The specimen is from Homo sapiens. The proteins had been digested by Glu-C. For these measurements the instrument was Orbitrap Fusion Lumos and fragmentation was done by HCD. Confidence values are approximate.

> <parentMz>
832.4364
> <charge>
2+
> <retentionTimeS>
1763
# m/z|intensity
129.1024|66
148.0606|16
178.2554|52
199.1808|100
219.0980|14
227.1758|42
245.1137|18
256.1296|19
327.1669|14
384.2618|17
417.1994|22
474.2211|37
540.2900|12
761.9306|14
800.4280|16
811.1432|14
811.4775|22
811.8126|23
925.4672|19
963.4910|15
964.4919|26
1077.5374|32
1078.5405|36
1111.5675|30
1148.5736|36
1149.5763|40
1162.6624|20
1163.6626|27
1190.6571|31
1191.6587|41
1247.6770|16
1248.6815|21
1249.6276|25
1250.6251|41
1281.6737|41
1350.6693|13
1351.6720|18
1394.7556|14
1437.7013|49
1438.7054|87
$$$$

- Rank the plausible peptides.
  * LISTTANYRAVGPTAE (0.99)

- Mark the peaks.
  y1 +E 148.0606
y2 +A 219.0980
y4 +PT 417.1994
y5 +G 474.2211
y8 +RAV 800.4280
y9 +Y 963.4910
y10 +N 1077.5374
y11 +A 1148.5736
y12 +T 1249.6276
y13 +T 1350.6693
y14 +S 1437.7013
b2 +LI 227.1758
b11 1190.6571
b12 +G 1247.6770
a2 199.1808
a11 1162.6624
internal GPT 256.1296
internal GPTA 327.1669
y10+i 1078.5405
y11+i 1149.5763
a11+i 1163.6626
b11+i 1191.6587
b12+i 1248.6815
y13+i 1351.6720

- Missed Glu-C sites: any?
  The peptide contains none.